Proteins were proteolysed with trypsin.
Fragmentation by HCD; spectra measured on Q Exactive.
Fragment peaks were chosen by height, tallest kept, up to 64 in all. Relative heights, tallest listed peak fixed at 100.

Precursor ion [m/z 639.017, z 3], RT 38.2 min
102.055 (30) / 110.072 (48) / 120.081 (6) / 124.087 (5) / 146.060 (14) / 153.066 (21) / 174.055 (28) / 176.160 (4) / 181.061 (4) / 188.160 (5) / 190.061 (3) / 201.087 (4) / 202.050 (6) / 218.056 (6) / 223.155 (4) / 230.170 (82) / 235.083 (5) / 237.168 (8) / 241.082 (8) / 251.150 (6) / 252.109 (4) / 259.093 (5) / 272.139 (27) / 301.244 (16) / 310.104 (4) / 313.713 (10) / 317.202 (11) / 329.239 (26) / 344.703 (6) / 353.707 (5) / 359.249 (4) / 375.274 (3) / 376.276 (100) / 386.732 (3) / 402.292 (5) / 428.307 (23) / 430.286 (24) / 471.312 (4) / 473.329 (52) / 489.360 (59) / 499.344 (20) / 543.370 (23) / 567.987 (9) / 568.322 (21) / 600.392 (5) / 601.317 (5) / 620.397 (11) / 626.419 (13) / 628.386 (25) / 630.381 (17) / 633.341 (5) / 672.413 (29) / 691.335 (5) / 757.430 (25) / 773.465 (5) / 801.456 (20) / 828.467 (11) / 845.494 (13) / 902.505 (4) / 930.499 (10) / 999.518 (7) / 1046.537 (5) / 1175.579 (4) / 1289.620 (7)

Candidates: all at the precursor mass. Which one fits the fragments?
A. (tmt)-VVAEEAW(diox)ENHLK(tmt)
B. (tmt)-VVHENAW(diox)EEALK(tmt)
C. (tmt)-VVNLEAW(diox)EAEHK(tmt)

Option A. The b and y ions that match come to 13 for A, 4 for B and 3 for C.

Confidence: high
Fragment ions:
- 102.06: immonium E
- 110.07: immonium H
- 201.09: internal AE
- 223.16: internal HL-CO
- 230.17: whole tag
- 241.08: internal EE-H2O
- 251.15: internal HL
- 252.11: internal NH
- 259.09: internal EE
- 301.24: a1
- 313.71: y3(2+)
- 329.24: b1
- 359.25: y1-NH3
- 376.28: y1
- 428.31: b2
- 489.36: y2
- 499.34: b3
- 600.39: a4
- 626.42: y3
- 628.39: b4
- 633.34: prec-NH3(3+)
- 757.43: b5
- 828.47: b6
- 1046.54: b7
- 1175.58: b8
- 1289.62: b9